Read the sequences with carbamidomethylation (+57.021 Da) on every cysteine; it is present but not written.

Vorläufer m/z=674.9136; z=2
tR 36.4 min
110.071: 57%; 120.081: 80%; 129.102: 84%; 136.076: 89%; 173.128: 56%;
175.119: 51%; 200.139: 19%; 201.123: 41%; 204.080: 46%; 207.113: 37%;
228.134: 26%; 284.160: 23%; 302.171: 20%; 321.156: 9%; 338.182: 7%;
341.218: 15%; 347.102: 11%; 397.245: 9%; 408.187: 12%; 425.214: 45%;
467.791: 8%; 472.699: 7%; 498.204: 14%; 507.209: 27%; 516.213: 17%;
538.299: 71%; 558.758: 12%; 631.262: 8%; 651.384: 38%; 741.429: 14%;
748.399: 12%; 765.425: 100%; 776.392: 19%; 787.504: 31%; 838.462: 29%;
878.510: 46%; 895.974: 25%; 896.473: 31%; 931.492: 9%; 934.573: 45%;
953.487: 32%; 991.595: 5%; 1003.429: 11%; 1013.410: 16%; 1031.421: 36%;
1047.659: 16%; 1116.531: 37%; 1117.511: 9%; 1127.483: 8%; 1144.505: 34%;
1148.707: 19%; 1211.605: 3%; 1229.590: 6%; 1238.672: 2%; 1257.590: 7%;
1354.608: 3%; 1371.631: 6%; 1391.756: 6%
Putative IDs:
#1 SLTLFGQLLTKK - 90%
PTMs: none
Theoretical neutral mass: 1347.8126 Da
Bond coverage: 4 of 11
Species: Homo sapiens
Order not fixed by the main ion series: S1-L2, G6-K12
Ion assignments: 129.102 [y1-H2O], 120.081 [imm F], 173.128 [a2], 934.573 [y8], 201.123 [b2], 787.504 [y7], 284.160 [b3-H2O], 302.171 [b3], 1148.707 [y10], 1047.659 [y9], 397.245 [b4-H2O], 467.791 [y8 2+]

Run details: Species sampled: Homo sapiens. The peptides result from digestion with trypsin. The method of fragmentation was HCD.